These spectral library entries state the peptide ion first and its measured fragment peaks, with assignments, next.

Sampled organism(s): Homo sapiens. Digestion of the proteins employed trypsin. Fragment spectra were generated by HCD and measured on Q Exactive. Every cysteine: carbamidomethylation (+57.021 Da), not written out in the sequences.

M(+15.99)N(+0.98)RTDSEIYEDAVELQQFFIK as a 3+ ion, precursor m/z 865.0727
- 110.071(332)
- 115.021(174)
- 120.080(620) "immonium F"
- 129.066(73)
- 129.102(285) "y1-H2O"
- 130.066(84)
- 130.086(199) "y1-NH3"
- 133.043(76)
- 136.075(999) "immonium Y"
- 141.102(91)
- 142.032(99)
- 143.117(70)
- 147.112(329) "y1"
- 158.092(149)
- 159.091(179)
- 160.042(179)
- 169.133(171)
- 173.128(71)
- 175.119(419)
- 183.149(118)
- 197.128(91)
- 199.072(69) "b2-CH4SO"
- 201.123(168)
- 213.088(69)
- 215.138(141)
- 216.098(90)
- 217.136(86)
- 222.148(109)
- 225.839(270)
- 229.118(157)
- 233.040(73)
- 240.159(179)
- 243.134(78)
- 254.150(75)
- 257.124(123)
- 260.195(101) "y2"
- 272.172(148)
- 293.111(71)
- 295.145(73)
- 307.141(74)
- 397.170(84)
- 407.264(88) "y3"
- 408.136(139) "int YED"
- 451.263(166)
- 554.332(105) "y4"
- 686.270(176) "b11++"
- 721.790(150) "b12++"
- 757.333(75)
- 771.830(81)
- 793.420(74) "y6-NH3"
- 810.443(163) "y6"
- 836.342(82)
- 844.495(113)
- 846.441(145)
- 847.429(324)
- 851.313(351) "b7"
- 859.418(111)
- 924.539(112)
- 964.393(343) "b8"
- 965.418(132)
- 966.410(109)
- 1052.570(185) "y8"
- 1151.623(106) "y9"
- 1176.543(99)
Chance of being right: 90%

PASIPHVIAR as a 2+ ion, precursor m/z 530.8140
- 110.071(104) "immonium H"
- 120.080(137)
- 129.102(96)
- 130.086(26)
- 141.102(306) "a2"
- 143.118(103)
- 147.112(35)
- 159.076(26) "int AS"
- 166.060(64)
- 169.096(371) "b2"
- 171.112(24)
- 173.127(57) "int SI-CO"
- 175.118(112) "y1"
- 183.113(26) "int SI-H2O"
- 201.123(27) "int SI"
- 207.124(44) "int PH-CO"
- 209.139(35) "int HV-CO"
- 218.150(20)
- 225.831(104)
- 225.862(26)
- 229.128(36) "y2-NH3"
- 235.118(365) "int PH"
- 237.133(45) "int HV"
- 238.117(283) "b3-H2O"
- 246.155(45) "y2"
- 254.149(19)
- 256.128(440) "b3"
- 280.164(19)
- 296.195(102)
- 298.186(56) "y5++"
- 323.209(79)
- 334.185(100) "int PHV"
- 341.165(19)
- 341.216(143) "a4"
- 346.713(145) "y6++"
- 351.201(118) "b4-H2O"
- 355.203(35)
- 359.238(55) "y3"
- 369.211(97) "b4"
- 393.249(43)
- 446.766(23) "y8++"
- 447.269(40) "int IPHV"
- 458.305(83) "y4"
- 473.564(36)
- 482.288(26) "y9++"
- 521.810(30) "prec-H2O++"
- 522.312(31) "prec-H2O++ M+1"
- 524.964(19)
- 585.838(176)
- 595.365(63) "y5"
- 636.308(22)
- 665.407(23)
- 665.903(23)
- 675.382(30)
- 692.417(999) "y6"
- 692.641(20)
- 699.357(21)
- 709.837(72)
- 739.411(30)
- 805.498(44) "y7"
- 816.476(42)
- 892.534(220) "y8"
- 894.528(20)
- 963.568(92) "y9"
Chance of being right: 99%

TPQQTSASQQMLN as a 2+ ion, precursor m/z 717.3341
- 110.071(623)
- 115.086(182)
- 127.086(142)
- 129.065(226)
- 129.102(908)
- 130.086(306)
- 133.060(479) "y1"
- 136.075(837)
- 141.102(135)
- 147.112(524)
- 155.080(131)
- 158.092(177)
- 171.111(121) "a2"
- 175.118(300)
- 183.112(177)
- 186.087(236)
- 186.122(149)
- 187.143(489)
- 199.107(141) "b2"
- 200.138(144)
- 202.081(151)
- 211.107(182)
- 215.138(338)
- 216.097(145)
- 217.135(158)
- 226.117(226)
- 228.133(999) "y2-H2O"
- 230.112(230)
- 246.144(396) "y2"
- 257.123(133)
- 288.202(377)
- 327.203(321)
- 357.250(137)
- 416.295(423)
- 455.222(164) "b4"
- 456.215(143)
- 529.247(711)
- 536.265(144)
- 556.267(142) "b5"
- 588.310(334)
- 594.766(638)
- 609.300(130)
- 643.304(143) "b6"
- 651.309(194)
- 665.294(143)
- 696.320(205) "b7-H2O"
- 699.385(185)
- 701.390(170)
- 707.333(162)
- 707.844(295)
- 714.334(231) "b7"
- 719.338(325)
- 780.332(391)
- 929.419(160) "b9"
- 943.398(453)
- 944.389(213)
- 988.521(204)
- 989.472(166)
- 990.454(146)
- 1057.482(471) "b10"
- 1106.457(433)
- 1118.526(124)
- 1188.525(330) "b11"
- 1205.525(202)
Chance of being right: 99%